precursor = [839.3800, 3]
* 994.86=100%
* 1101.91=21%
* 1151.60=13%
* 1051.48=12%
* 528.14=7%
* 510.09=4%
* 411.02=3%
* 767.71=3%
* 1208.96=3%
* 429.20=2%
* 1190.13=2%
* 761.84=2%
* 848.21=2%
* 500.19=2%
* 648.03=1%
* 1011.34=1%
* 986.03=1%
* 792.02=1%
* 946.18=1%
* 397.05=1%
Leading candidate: VDVTLPSSYHGAVC(nem)GLC(nem)GNMDK, probability 90%
PTMs: N-ethylmaleimide on C14 and N-ethylmaleimide on C17; Theoretical neutral mass: 2515.1182 Da; Mass error: +0.0 ppm; Explained intensity: 89%; Bonds covered: 5 of 21; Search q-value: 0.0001; From protein: Mucin-2 (Fcgbp, E9Q9C6); Organism: Mus musculus; Measured neutral mass: 2515.118 Da; Order taken from the database: P6-K22
Marked peaks: y17++ 994.86; y18++ 1051.48; y19++ 1101.91; y20++ 1151.60; y20+++ 767.71; y21++ 1208.96; b5+ 528.14; b5-H2O+ 510.09

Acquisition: The digest was prepared with trypsin. Instrument: Orbitrap Fusion Lumos, CID. The fragment scans are low resolution (about ±0.5 m/z).